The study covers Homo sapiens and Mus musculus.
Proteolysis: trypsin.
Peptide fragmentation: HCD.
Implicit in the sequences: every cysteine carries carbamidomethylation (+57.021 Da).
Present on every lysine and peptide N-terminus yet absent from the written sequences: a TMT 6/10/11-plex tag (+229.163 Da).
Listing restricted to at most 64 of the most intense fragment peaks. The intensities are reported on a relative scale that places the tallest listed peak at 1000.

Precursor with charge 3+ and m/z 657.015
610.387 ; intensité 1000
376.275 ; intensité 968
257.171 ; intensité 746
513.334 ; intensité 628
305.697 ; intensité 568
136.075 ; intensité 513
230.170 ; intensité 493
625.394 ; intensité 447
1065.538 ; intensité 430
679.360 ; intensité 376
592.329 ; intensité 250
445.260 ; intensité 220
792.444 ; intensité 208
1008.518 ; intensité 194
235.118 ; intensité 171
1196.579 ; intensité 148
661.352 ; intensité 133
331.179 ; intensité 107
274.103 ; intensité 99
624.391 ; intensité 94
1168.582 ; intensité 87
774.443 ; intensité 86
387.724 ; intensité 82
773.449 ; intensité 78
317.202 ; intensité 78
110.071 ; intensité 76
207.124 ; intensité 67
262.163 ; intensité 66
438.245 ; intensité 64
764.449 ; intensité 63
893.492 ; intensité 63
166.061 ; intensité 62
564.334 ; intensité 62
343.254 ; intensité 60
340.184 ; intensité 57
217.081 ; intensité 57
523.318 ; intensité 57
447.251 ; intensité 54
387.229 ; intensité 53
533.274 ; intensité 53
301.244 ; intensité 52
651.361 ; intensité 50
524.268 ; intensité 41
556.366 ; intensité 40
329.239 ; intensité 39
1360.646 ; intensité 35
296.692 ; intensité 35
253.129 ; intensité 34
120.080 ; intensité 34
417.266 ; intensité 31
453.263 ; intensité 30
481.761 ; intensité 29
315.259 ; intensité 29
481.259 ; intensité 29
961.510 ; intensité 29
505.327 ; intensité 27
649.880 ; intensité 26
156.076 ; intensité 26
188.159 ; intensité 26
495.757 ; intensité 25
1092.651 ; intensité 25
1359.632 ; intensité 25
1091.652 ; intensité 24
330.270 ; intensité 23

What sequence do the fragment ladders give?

With a charge of 3+, the precursor at m/z 657.015 amounts to 1968.023 Da as a neutral molecule.

y series read C-terminus first; origin at water plus a proton (19.018):
y1 376.275: +357.257 = K(+229.16)
y2 513.334: +137.059 = H
y3 610.387: +97.053 = P
y4 773.449: +163.062 = Y
y6 961.510: +188.061 = maybe G + M, or S + T; order not shown
Intact peptide (MH+) less the final y ion: 1007.52 = unidentified residues

From a start of one proton (1.007), the b ions read from the N-terminal end:
b1 317.202: +316.195 = S with the terminal +229.16
b2 445.260: +128.058 = Q
b3 592.329: +147.069 = F
b4 679.360: +87.031 = S
b5 792.444: +113.084 = L/I
b6 893.492: +101.048 = T
b7 1008.518: +115.026 = possibly D
b8 1065.538: +57.020 = G
b9 1196.579: +131.041 = M
b10 1359.632: +163.053 = Y
Between the last b ion and the whole peptide (MH+ - H2O): 591.39 = unidentified residues

These steps get as far as SQFSLT<gap 115.026>GMYPHK, leaving the gaps open. Mass does not tell L from I, so L stands for either.

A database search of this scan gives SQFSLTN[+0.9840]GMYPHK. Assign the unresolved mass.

The gap of 115.026 is N[+0.9840], calculated 115.027.
Its calculated mass is 1968.018 Da, and the precursor gives 1968.023.

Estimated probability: 99%
Peak labels:
ion	m/z
y3	610.387
y1	376.275
y2²⁺	257.171
y2	513.334
y3²⁺	305.697
imm(Y)	136.075
intact tag	230.170
b8	1065.538
b4	679.360
b3	592.329
b2	445.260
b5	792.444
b7	1008.518
internal PH	235.118
b9	1196.579
b4-H2O	661.352
internal TN[+0.9840]G	274.103
a9	1168.582
y4	773.449
b1	317.202
imm(H)	110.071
internal PH-CO	207.124
a5	764.449
b6	893.492
a3	564.334
internal TN[+0.9840]	217.081
y4²⁺	387.229
a4	651.361
b10 M+1	1360.646
imm(F)	120.080
a2	417.266
y6²⁺ M+1	481.761
y6²⁺	481.259
y6	961.510
b10	1359.632